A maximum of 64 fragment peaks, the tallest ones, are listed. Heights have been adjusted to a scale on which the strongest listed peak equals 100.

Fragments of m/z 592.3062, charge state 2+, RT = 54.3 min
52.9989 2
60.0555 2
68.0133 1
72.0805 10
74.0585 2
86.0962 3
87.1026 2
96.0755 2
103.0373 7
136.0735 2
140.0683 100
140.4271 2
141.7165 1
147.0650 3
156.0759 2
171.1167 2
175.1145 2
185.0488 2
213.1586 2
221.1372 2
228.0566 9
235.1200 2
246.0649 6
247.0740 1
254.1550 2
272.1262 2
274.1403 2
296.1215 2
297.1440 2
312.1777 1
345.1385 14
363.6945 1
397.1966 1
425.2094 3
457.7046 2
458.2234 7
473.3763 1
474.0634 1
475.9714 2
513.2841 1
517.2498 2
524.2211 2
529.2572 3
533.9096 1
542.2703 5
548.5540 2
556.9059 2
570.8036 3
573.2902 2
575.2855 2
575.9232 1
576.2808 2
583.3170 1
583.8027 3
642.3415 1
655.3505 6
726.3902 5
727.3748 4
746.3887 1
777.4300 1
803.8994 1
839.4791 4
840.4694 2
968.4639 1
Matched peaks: b3 345.14, immonium V 72.08, b4 458.22, y5 655.35, y6 726.39, y4 542.27, y7 839.48, b5 529.26, precursor-NH3^2 583.80, immonium L/I 86.10, immonium T 74.06, y2 312.18, b6 642.34, y6^2 363.69
Best match: (carb)-SDVLAITEHR
Confidence: strong, 90%
Calculated monoisotopic mass: 1182.5993 Da; Error: -1.2 ppm; Explained intensity: 24%; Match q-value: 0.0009; From protein: Electron transfer flavoprotein alpha-subunit (etfA, I3R1B9); Position in protein: 2-11; Species: Haloferax mediterranei; Neutral mass: 1182.598 Da

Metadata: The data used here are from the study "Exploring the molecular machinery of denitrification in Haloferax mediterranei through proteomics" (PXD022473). Sample from Haloferax mediterranei ATCC 33500. The sample: strain: R-4 (ATCC 33500); material: membrane fraction (detergent micelles); genotype: wild type; treatment: anaerobic with 50 mM nitrate (denitrifying); time: 6 days anaerobic incubation; medium: 20% salt water with 0.5% yeast extract; extract: Triton X-100 solubilised membrane proteins; method: reversed-phase peptide LC, positive ESI QTOF, Auto MS/MS. Protein cleavage by trypsin. Fragmentation technique: CID.